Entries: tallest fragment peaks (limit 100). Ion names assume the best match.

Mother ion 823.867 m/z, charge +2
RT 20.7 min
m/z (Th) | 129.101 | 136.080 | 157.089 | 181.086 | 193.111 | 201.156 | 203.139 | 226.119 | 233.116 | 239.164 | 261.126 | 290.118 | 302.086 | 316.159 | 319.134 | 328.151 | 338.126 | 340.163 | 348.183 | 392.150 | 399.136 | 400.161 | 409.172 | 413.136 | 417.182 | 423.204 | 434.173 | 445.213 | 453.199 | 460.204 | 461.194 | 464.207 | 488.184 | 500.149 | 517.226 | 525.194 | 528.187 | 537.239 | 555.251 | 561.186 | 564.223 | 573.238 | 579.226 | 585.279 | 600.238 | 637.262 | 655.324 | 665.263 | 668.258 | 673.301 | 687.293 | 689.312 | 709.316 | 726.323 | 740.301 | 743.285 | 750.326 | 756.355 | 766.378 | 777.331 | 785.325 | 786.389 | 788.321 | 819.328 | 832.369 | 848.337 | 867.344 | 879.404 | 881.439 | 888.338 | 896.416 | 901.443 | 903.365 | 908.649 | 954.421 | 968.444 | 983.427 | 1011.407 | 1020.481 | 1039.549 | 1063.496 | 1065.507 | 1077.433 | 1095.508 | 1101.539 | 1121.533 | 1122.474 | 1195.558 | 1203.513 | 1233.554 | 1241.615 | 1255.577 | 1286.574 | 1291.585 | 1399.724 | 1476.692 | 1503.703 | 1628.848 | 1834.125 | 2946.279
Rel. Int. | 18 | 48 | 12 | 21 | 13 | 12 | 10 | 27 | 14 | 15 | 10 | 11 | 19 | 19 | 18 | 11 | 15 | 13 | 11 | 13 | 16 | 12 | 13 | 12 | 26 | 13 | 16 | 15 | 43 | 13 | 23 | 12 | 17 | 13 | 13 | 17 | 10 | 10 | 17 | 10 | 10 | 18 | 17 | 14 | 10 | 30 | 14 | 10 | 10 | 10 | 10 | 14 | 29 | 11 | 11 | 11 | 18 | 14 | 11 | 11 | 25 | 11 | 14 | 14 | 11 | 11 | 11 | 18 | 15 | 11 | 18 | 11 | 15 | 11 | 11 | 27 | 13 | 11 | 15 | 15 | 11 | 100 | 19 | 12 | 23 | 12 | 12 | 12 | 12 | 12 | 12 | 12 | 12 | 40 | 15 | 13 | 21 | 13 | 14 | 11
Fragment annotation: 637.26 (y5), 968.44 (y8 +AFI), 1065.51 (y9 +P), 1291.59 (y11 +PE), 453.20 (b4), 750.33 (b7 +EPA), 261.13 (y2-NH3), 338.13 (b3-H2O), 564.22 (b5-H2O), 879.40 (b8-H2O), 328.15 (a3), 445.21 (internal-EPAF)
Candidate sequences:
1. EPEPEPAFIDEDKM [0.90]
PTMs: none | Monoisotopic mass: 1645.7182 Da | Intensity explained: 21% | Cleavages seen: 6 of 13

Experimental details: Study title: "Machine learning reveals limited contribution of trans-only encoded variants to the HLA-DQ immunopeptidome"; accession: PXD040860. Source species: Homo sapiens. Experimental condition: run type: fraction series; strain: IHW09093; material: HLA-homozygous B lymphoblastoid cells; medium: RPMI with 15% fetal bovine serum and sodium pyruvate; extract: HLA-DQ-bound peptides (SPVL3 antibody affinity eluate); fraction: RP-HPLC fraction 22. No protease was added before measurement. Measurements were performed with TripleTOF 5600 as the instrument.